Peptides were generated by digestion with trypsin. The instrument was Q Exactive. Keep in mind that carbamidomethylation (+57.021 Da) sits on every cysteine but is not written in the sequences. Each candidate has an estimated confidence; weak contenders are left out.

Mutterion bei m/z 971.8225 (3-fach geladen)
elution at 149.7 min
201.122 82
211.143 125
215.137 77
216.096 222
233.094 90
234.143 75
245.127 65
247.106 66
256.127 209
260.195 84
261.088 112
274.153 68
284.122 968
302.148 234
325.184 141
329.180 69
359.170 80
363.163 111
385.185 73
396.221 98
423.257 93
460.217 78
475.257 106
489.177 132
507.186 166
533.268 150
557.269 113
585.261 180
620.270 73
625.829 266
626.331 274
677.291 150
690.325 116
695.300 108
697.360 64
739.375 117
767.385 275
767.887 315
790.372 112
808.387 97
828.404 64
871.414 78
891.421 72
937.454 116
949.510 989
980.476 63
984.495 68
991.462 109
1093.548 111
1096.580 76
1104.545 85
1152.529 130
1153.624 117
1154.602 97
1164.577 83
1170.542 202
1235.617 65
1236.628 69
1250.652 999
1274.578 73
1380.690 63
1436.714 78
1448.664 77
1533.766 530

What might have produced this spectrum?
1) EMYTLGITNFPIPGEPGFPLNAMYIK 99%

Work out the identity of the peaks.
ion	m/z
internal-PI	211.143
internal-TL	215.137
internal-TN	216.096
a2	233.094
internal-FP	245.127
y2	260.195
b2	261.088
internal-PGE	284.122
internal-PGF	302.148
internal-PLN	325.184
internal-ITN	329.180
internal-NFP	359.170
internal-TNF	363.163
internal-PLNA	396.221
y3	423.257
internal-TNFP	460.217
y8 2+	475.257
b4-H2O	507.186
internal-PGEPGF	585.261
b5-H2O	620.270
y11 2+	625.829
y11 2+ iso1	626.331
b6-H2O	677.291
internal-PLNAMY	690.325
b6	695.300
y6	739.375
y14 2+	767.385
y14 2+ iso1	767.887
b7-H2O	790.372
b7	808.387
b8-H2O	891.421
y8	949.510
y9	1096.580
b10-H2O	1152.529
b10	1170.542
y11	1250.652
y13	1436.714
y14	1533.766

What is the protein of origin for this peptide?
Actin-related protein 2/3 complex subunit 3 (ARPC3, A0A671XAU3), residues 94 to 119.